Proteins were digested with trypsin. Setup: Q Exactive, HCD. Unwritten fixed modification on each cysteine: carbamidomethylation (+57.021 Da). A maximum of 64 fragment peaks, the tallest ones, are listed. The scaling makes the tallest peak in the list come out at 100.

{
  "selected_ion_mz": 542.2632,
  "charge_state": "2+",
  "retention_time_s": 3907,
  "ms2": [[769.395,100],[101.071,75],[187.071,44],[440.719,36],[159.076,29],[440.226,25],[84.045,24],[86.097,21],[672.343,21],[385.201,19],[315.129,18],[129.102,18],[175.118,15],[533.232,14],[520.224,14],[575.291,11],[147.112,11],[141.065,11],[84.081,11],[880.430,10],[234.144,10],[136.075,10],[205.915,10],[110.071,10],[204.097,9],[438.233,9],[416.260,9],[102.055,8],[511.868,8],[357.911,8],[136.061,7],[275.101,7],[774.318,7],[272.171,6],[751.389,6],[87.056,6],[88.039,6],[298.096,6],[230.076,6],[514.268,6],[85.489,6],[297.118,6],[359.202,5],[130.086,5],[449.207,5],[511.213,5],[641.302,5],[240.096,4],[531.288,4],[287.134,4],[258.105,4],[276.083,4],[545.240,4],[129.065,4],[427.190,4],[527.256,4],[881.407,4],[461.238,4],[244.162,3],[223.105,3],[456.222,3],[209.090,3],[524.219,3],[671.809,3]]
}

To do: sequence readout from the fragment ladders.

Since the precursor at m/z 542.2632 has charge 2+, its neutral mass is 1082.512 Da.

y series (read from the C-terminus; start 19.018, water plus a proton):
y1 147.112: +128.094 = K
y2 234.144: +87.032 = S
y4 438.233: +204.089 = tentatively F + G, order unknown
y5 575.291: +137.058 = H
y6 672.343: +97.052 = P
y7 769.395: +97.052 = P
Between the last y ion and the whole peptide (MH+): 314.12 = tentatively Q + W, order unknown

The b series goes from the N-terminus, and its starting value is a proton (1.007):
b ion 187.071: +186.064 = tentatively W, or A + D, or E + G, order unknown
b ion 315.129: +128.058 = Q

Together the steps give <186.064>QPPH<204.089>SK, with each open stretch written as its mass.

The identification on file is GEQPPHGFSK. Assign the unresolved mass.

186.064: GE, 186.064 by calculation
204.089: GF, 204.090 by calculation
Calculated mass 1082.515 Da; observed 1082.512 Da.

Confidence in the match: 99%
Peaks accounted for: {"84.05": "imm(E-H2O)", "84.08": "imm(K-NH3)", "101.07": "imm(Q)", "102.06": "imm(E)", "110.07": "imm(H)", "129.10": "y(1)-H2O", "130.09": "y(1)-NH3", "147.11": "y(1)", "159.08": "a(2)", "187.07": "b(2)", "234.14": "y(2)", "240.10": "internal-EQ-H2O", "258.11": "internal-EQ", "287.13": "a(3)", "297.12": "b(3)-H2O", "315.13": "b(3)", "385.20": "y(7)^2+", "438.23": "y(4)", "440.23": "y(8)-H2O^2+", "440.72": "y(8)-NH3^2+", "575.29": "y(5)", "672.34": "y(6)", "751.39": "y(7)-H2O", "769.40": "y(7)", "880.43": "y(8)-NH3"}